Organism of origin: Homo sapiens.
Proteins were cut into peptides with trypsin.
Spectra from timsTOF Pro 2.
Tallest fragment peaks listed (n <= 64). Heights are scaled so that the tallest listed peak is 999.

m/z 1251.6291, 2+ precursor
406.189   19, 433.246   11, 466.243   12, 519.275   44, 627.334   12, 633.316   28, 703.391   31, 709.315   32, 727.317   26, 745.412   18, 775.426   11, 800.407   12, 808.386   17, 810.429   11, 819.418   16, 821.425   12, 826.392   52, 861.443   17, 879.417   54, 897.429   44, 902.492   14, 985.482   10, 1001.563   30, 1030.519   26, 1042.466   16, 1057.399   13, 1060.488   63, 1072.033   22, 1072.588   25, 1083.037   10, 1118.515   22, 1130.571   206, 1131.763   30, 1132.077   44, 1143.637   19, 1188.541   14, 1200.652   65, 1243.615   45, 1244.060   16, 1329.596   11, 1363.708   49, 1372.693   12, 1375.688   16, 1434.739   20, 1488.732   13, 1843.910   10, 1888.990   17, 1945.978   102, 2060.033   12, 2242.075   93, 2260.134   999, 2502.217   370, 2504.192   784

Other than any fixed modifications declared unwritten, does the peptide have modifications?
No, nothing to report.

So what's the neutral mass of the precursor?
Evaluating 2 × (m/z − 1.00728) gives 2501.244 Da.

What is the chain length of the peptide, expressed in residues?
It contains 25 residues.

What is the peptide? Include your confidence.
NKSINPDEAVAYGAAVQAAILSGDK (prob. 99%)

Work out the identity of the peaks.
406.189  y4
519.275  y5
703.391  y7
902.492  y9
1001.563  y10
1072.588  y11
1143.637  y12
1200.652  y13
1363.708  y14
1434.739  y15
1945.978  y20
2060.033  y21
1030.519  y21^2
2260.134  y23
1130.571  y23^2

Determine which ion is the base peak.
Ion y23 is the peak at m/z 2260.134: the last 23 residues (SINPDEAVAYGAAVQAAILSGDK), charge 1+.

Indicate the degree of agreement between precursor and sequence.
The calculated value is m/z 1251.6454, and the resulting error is -13.0 ppm.